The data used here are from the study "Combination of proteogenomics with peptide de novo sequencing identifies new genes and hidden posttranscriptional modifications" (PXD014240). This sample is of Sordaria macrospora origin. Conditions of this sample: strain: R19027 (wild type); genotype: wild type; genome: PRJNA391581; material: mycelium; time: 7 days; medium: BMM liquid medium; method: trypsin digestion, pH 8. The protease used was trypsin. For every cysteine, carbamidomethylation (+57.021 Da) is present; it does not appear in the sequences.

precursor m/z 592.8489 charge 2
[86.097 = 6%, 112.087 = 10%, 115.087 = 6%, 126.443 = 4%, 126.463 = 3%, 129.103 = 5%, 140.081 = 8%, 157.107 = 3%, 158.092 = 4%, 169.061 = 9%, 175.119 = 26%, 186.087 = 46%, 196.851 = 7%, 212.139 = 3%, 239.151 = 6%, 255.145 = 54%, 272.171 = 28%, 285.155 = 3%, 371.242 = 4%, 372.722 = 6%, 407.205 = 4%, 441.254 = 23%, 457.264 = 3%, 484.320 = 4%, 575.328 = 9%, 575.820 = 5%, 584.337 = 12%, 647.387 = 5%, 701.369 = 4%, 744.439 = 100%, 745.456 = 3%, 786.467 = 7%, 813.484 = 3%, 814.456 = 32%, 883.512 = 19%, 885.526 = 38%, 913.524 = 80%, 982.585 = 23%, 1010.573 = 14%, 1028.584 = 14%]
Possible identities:
  GQVRPYLVPR	99%
Mods: none; Intensity explained: 86%; Backbone bonds with an ion: 8 of 9; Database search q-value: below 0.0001; Source protein: Amidase domain-containing protein (SMACR_00502, A0A8S9A442); Position in protein: 542-551; Protein's organism: Sordaria macrospora; Order not shown by the fragments: G1-Q2
Peak identities: 175.119 is y1 | 272.171 is y2 | 371.242 is y3 | 484.320 is y4 | 647.387 is y5 | 744.439 is y6 | 372.722 is y6 2+ | 186.087 is b2 | 285.155 is b3 | 441.254 is b4 | 701.369 is b6 | 814.456 is b7 | 913.524 is b8 | 457.264 is b8 2+ | 1010.573 is b9 | 157.107 is y1-H2O | 255.145 is y2-NH3 | 883.512 is y7-NH3 | 982.585 is y8-NH3 | 169.061 is b2-NH3 | 158.092 is a2 | 885.526 is a8 | 584.337 is precursor-NH3 2+ | 86.097 is imm(L/I) | 112.087 is imm(R-NH3)